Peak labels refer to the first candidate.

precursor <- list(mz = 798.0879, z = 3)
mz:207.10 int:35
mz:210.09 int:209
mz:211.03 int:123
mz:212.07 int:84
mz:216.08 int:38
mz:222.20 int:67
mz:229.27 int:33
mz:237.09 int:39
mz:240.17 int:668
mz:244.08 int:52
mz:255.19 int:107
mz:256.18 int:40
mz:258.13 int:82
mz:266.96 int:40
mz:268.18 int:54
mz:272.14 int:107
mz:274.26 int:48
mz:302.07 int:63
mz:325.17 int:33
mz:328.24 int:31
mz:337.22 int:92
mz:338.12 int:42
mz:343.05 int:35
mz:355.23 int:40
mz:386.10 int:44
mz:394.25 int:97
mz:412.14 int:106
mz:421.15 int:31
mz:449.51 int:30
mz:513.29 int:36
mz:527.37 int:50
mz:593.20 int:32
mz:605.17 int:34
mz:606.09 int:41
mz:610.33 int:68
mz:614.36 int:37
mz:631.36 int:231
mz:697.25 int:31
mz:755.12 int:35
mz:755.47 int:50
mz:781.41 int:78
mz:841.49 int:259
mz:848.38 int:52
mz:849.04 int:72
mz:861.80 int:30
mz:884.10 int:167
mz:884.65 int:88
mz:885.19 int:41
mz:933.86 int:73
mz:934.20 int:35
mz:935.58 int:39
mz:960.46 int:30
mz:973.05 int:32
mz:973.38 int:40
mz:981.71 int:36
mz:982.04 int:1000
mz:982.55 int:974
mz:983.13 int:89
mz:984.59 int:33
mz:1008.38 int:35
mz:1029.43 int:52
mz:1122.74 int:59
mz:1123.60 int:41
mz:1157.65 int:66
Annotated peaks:
272.14 y2
631.36 y5
841.49 y7
1157.65 y10
755.47 y13++
884.10 y16++
982.04 y18++
302.07 b3
527.37 b5
255.19 y2-NH3
614.36 y5-NH3
412.14 b4-H2O
Proposed peptide: GDEKPVASVRPVQSTPIPMMPR
How sure: 99%
Theoretical neutral mass: 2391.2403 Da
Share of listed intensity explained: 34%
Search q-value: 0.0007
Source protein: Helicase ARIP4 (RAD54L2, Q9Y4B4)
Protein positions: 1015-1036
Organism: Homo sapiens
Order not fixed by the main ion series: G1-E3, A7-V9, R10-V12, Q13-T15, P16-I17, P18-M20, P21-R22

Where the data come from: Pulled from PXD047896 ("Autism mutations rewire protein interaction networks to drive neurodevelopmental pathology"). Origin (species): Homo sapiens. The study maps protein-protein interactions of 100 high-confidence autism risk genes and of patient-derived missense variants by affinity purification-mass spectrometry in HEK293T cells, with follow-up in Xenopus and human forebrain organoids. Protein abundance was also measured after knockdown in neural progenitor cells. Experimental condition: method: Orbitrap Fusion Lumos, label-free. Protein cleavage by trypsin. Ion dissociation was performed by HCD. Fragment masses are of low resolution, good to about 0.5 m/z.